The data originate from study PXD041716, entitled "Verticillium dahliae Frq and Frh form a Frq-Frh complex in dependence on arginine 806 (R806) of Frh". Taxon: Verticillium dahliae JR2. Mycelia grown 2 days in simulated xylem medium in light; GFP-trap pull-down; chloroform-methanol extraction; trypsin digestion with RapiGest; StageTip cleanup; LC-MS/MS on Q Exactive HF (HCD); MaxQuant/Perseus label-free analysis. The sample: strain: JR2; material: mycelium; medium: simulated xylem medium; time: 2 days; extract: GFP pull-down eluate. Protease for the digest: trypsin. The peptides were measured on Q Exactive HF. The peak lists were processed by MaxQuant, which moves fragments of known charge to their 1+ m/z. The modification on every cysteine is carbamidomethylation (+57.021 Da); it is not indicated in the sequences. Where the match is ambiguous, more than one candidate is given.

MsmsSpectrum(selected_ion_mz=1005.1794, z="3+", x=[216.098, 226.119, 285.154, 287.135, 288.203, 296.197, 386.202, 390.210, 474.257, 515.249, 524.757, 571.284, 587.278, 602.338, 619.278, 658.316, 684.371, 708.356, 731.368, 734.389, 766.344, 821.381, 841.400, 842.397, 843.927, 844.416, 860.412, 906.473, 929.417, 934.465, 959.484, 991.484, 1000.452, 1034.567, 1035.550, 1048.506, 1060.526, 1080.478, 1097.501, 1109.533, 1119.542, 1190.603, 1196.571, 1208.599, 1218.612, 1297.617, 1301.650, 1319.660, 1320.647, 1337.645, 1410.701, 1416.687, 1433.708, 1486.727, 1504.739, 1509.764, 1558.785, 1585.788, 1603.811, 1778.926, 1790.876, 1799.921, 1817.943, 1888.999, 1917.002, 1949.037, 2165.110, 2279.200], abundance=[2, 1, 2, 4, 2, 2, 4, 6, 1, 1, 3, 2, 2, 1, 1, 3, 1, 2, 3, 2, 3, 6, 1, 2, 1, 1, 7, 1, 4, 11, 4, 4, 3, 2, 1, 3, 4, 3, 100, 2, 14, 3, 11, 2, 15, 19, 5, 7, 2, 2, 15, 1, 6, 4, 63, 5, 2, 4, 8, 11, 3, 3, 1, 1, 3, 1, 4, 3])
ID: RETAEAYLGGAVTNAVITVPAYFNDSQR - 90%
PTMs: none | Chemical formula: C132H205N37O44 | Share of listed intensity explained: 82% | Bond coverage: 20 of 27 | Source protein: Hsp70-like protein (BJF96_g302, A0A2J8E5I6) | Protein positions: 129-156 | Taxon: Verticillium dahliae
Ion assignments: 390.210 -> y3, 619.278 -> y5, 766.344 -> y6, 929.417 -> y7, 1000.452 -> y8, 1097.501 -> y9, 1196.571 -> y10, 1297.617 -> y11, 1410.701 -> y12, 1509.764 -> y13, 587.278 -> b5, 658.316 -> b6, 821.381 -> b7, 934.465 -> b8, 991.484 -> b9, 1048.506 -> b10, 524.757 -> b10++, 1119.542 -> b11, 1218.612 -> b12, 1319.660 -> b13, 1433.708 -> b14, 1504.739 -> b15, 1603.811 -> b16, 1817.943 -> b18, 1917.002 -> b19, 1080.478 -> y9-NH3, 1301.650 -> b13-H2O, 1416.687 -> b14-NH3, 708.356 -> b14-H2O++, 1486.727 -> b15-H2O, 1585.788 -> b16-H2O, 1799.921 -> b18-H2O, 906.473 -> a8, 216.098 -> int(TN), 285.154 -> int(NAV), 287.135 -> int(TNA), 386.202 -> int(AVTN)